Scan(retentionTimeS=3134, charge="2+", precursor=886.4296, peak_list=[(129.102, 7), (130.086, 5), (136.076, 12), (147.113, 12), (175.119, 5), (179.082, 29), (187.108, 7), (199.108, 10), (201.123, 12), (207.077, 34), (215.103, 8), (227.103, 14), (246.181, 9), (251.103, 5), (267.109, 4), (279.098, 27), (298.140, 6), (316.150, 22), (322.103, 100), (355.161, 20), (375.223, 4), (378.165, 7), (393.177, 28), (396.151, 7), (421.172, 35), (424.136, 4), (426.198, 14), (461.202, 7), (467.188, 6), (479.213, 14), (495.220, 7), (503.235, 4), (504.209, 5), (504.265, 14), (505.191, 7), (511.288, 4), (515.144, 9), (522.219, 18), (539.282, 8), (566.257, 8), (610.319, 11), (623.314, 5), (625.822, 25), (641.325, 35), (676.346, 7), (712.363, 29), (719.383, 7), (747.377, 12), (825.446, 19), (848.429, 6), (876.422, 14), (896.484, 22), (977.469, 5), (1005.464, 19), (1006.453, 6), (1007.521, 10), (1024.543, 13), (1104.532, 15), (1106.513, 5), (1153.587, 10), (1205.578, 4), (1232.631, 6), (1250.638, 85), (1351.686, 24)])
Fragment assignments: {"y1 +K": 147.113, "y2 +V": 246.181, "y3 +E": 375.223, "y4 +E": 504.265, "y5 +H": 641.325, "y6 +A": 712.363, "y7 +L": 825.446, "y8 +A": 896.484, "y9 +Q": 1024.543, "y10 +E": 1153.587, "y11 +P": 1250.638, "y11^2": 625.822, "y12 +T": 1351.686, "y12^2": 676.346, "b1 +[Carbamyl]-Y": 207.077, "b2 +D": 322.103, "b3 +V": 421.172, "b4 +T": 522.219, "y1-H2O": 129.102, "y1-NH3": 130.086, "y5-H2O": 623.314, "y9-NH3": 1007.521, "y11-H2O": 1232.631, "b4-H2O": 504.209, "a1": 179.082, "a3": 393.177, "int DV-CO": 187.108, "int TP": 199.108, "int VT": 201.123, "int DV": 215.103, "int PE": 227.103, "int HE": 267.109, "int DVT-H2O": 298.140, "int DVT": 316.150, "int PEQ": 355.161, "int HEE": 396.151, "int PEQA": 426.198, "int AHEE": 467.188, "int HEEV": 495.220, "int PEQAL": 539.282, "int PEQALA": 610.319, "imm(Y)": 136.076}
Proposed sequence: [Carbamyl]-YDVTPEQALAHEEVK, 0.99
Modified residues: carbamylation on the N-terminus
Chemical formula: C77H118N20O28
Precursor mass error: +1.2 ppm
Protein match: Ras GTPase-activating-like protein IQGAP1 (IQGAP1, P46940)
Location: 1114-1128
Organism: Homo sapiens
Stretches of unproven order: none

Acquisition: Origin (species): Homo sapiens. Sample conditions: clinical group: histologically normal; time: adult; material: CD4+ T cells; extract: basic reversed-phase peptide fractionation; method: basic reversed-phase fractionation, LTQ Orbitrap Elite; fraction: 24. Method used for fragmentation: HCD.